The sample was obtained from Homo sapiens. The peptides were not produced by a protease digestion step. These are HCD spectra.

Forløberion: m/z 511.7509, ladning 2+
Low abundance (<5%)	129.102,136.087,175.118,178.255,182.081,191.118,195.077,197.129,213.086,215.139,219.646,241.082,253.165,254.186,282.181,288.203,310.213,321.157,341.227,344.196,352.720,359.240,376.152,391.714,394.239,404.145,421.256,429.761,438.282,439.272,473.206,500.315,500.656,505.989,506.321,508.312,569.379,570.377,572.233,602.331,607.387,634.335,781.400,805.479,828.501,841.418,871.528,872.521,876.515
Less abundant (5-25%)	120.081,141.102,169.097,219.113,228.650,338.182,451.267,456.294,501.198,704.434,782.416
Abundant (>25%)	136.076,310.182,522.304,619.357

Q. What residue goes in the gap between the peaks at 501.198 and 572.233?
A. Gap: 71.035 | Match: alanine (A) | Residue mass: 71.037

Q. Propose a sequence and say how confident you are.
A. (-17.03)-QEYPAIRY
Assignment confidence: very high

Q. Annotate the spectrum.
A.
y_1: 182.08
y_2: 338.18
y_3: 451.27
y_4: 522.30
y_5: 619.36
y_5 2+: 310.18
y_6: 782.42
y_6 2+: 391.71
b_2: 241.08
b_3: 404.15
b_4: 501.20
b_5: 572.23
b_7: 841.42
y_2-NH3: 321.16
y_5-NH3: 602.33
a_2: 213.09
a_3: 376.15
a_4: 473.21
internal-PA-CO: 141.10
internal-PA: 169.10
internal-PAI: 282.18
internal-AIR: 341.23
internal-PAIR: 438.28
imm Y: 136.08